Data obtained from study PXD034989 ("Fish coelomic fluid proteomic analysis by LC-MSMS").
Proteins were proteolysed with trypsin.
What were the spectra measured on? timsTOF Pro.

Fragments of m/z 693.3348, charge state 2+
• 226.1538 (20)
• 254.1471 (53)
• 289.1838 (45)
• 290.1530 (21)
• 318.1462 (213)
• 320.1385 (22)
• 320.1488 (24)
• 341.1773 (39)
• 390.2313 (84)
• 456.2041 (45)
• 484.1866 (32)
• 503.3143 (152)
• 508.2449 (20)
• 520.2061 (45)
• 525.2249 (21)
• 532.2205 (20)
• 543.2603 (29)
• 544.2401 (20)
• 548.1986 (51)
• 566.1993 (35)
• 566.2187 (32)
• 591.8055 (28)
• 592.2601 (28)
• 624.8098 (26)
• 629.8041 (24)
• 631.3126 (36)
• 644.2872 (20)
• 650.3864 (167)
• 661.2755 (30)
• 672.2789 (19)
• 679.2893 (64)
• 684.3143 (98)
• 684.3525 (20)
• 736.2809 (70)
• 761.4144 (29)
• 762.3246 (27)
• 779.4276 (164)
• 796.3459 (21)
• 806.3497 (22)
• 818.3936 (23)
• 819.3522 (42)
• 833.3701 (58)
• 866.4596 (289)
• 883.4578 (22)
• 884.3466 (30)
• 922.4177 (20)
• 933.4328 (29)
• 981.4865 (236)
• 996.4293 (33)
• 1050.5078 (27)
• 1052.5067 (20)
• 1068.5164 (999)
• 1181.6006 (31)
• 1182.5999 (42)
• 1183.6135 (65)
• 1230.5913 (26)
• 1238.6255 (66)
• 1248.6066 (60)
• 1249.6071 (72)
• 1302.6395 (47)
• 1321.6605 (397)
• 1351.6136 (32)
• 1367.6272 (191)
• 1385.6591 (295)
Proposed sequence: M[Oxidation]GISDSEFLTAAK
Certainty: 99%
Molecular formula: C59H96N14O22S | Precursor mass error: +0.4 ppm | Intensity explained: 62% | Bond coverage: 10 of 12 | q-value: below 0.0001 | Neutral mass: 1384.655 Da
Explained peaks: 254.1471: b3-CH4SO; 289.1838: y3; 290.1530: a3; 318.1462: b3; 390.2313: y4; 456.2041: b5-CH4SO; 503.3143: y5; 520.2061: b5; 650.3864: y6; 672.2789: b7-CH4SO; 736.2809: b7; 761.4144: y7-H2O; 779.4276: y7; 819.3522: b8-CH4SO; 866.4596: y8; 981.4865: y9; 996.4293: b9; 1050.5078: y10-H2O; 1068.5164: y10; 1181.6006: y11; 1182.5999: y11 isotope; 1238.6255: y12; 1385.6591: p